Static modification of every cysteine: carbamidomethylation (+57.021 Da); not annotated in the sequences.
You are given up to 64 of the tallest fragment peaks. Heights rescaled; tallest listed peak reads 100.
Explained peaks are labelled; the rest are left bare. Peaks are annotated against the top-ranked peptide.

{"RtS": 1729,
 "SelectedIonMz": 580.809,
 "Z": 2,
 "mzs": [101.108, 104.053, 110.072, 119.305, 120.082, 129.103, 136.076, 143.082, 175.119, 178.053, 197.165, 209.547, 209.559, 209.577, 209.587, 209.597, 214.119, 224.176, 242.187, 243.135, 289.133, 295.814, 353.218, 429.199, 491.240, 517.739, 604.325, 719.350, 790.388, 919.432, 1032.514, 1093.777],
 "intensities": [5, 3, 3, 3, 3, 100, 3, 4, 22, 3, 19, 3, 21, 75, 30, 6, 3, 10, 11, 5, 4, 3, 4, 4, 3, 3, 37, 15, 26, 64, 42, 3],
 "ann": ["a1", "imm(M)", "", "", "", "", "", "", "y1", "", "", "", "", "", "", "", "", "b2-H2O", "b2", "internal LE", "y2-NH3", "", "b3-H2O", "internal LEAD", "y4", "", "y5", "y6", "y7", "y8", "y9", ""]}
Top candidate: KLEADINAMR
Chance of being right: 0.99
Mods: none
Calculated monoisotopic mass: 1159.6019 Da
Cleavages seen: 7 of 9
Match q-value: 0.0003
Precursor neutral mass: 1159.603 Da

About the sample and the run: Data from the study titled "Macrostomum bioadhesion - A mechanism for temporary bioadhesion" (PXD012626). The sample originates from Macrostomum lignano. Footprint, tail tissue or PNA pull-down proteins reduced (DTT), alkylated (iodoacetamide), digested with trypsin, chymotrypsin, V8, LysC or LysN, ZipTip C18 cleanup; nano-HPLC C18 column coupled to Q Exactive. Experimental condition: strain: DV1; material: tail tissue; extract: deglycosylated. Protease for the digest: trypsin. These are HCD spectra acquired on Q Exactive.